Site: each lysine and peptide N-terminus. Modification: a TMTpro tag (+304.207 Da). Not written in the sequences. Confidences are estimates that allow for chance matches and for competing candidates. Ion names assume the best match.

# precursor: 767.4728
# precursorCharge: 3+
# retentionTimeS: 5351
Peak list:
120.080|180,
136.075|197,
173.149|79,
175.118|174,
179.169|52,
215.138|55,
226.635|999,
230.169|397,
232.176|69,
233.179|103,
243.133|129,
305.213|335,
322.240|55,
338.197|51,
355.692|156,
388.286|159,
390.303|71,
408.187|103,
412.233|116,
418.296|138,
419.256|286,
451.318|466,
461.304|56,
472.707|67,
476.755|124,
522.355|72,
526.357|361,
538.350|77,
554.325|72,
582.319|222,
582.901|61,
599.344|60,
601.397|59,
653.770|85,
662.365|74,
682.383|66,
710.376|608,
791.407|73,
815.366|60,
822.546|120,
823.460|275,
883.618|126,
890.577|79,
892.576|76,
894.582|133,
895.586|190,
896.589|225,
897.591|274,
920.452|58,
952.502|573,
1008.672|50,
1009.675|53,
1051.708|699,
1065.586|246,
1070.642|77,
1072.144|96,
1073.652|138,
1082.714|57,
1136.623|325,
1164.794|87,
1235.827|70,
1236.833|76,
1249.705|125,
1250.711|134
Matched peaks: 136.075 immonium Y; 215.138 internal-LE-CO; 243.133 internal-LE; 305.213 intact tag; 419.256 b1+; 451.318 y1+; 526.357 y4++; 554.325 a2+; 582.319 b2+; 582.901 y5++; 601.397 internal-PAK; 682.383 a3+; 710.376 b3+; 823.460 b4+; 883.618 y2+; 952.502 b5+; 1051.708 y4+; 1065.586 b6+; 1136.623 b7+; 1164.794 y5+; 1235.827 y6+; 1236.833 y6+ isotope; 1249.705 b8+; 1250.711 b8+ isotope
Proposed peptide: NYQLELALPAKK, probability 99%
PTMs: only the fixed ones
Formula: C88[13C]21H181N19[15N]6O27
Monoisotopic mass: 2299.4085 Da
Error: -5.2 ppm
Matched intensity: 52%
Cleavages seen: 10 of 11
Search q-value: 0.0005
Protein match: Antiviral innate immune response receptor RIG-I (Rigi, Q6Q899)
Protein positions: 246-257
Organism: Mus musculus
Precursor neutral mass: 2299.397 Da
Residues the ladder does not order: P9-A10

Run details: The sample analysed here came from Mus musculus. Experimental condition: run type: fraction series; material: soleus muscle; fraction: 30. The sample was digested using trypsin. Instrument: Orbitrap Exploris 480 (fragmentation by HCD).